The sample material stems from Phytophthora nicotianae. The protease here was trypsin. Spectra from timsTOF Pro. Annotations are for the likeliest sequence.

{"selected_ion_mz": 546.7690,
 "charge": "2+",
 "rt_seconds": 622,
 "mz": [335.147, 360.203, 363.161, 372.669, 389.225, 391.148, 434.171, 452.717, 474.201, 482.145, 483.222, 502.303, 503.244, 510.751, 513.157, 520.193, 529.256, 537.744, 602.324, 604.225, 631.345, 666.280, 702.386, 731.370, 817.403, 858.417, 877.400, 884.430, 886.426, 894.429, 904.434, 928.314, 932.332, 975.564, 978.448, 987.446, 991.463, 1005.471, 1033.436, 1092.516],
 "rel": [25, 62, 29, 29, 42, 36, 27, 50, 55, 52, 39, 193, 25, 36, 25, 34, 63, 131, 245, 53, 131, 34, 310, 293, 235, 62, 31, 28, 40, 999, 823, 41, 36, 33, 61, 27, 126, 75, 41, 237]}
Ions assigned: [(502.303, "y4"), (631.345, "y5 +E"), (702.386, "y6 +A"), (817.403, "y7 +D"), (904.434, "y8 +S"), (452.717, "y8 2+"), (991.463, "y9 +S"), (391.148, "b4"), (886.426, "y8-H2O"), (1092.516, "p")]
Interpretation: TSSDAELVDR [fairly high]
Error: +12.8 ppm; Bond coverage: 6 of 9; Observed mass: 1091.523 Da; Residues the ladder does not order: L7-R10